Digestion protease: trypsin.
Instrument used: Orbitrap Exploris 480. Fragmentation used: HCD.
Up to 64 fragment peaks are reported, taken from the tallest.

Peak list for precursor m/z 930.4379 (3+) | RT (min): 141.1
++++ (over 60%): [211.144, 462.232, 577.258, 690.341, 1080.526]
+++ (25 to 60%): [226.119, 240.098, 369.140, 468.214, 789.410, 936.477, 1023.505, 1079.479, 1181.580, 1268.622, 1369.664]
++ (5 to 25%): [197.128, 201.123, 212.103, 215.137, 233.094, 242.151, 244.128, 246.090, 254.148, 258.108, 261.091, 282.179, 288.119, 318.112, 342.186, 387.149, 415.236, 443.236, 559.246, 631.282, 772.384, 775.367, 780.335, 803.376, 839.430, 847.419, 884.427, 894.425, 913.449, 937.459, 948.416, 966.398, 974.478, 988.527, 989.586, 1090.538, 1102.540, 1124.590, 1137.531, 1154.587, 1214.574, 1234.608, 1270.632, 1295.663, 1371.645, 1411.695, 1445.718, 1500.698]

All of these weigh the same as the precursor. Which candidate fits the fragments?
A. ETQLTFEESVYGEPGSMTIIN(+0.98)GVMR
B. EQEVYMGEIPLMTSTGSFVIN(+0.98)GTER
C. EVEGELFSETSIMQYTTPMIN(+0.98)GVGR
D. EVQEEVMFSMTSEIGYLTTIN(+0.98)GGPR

Answer: B
Matched b and y fragment ions: 0 for A, 16 for B, 0 for C and 1 for D.

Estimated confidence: 99%
Assigned peaks:
211.14 internal IP
233.09 internal MT
240.10 b2-H2O
258.11 b2
288.12 internal GTE
318.11 internal MGE
342.19 internal PLM
369.14 b3-H2O
387.15 b3
462.23 y4
468.21 b4-H2O
559.25 y5-H2O
577.26 y5
631.28 b5-H2O
690.34 y6
772.38 y7-NH3
780.34 b6
789.41 y7
847.42 y16-NH3^2
936.48 y8
966.40 b8
1023.51 y9
1079.48 b9
1080.53 y10
1181.58 y11
1268.62 y12
1369.66 y13
1500.70 y14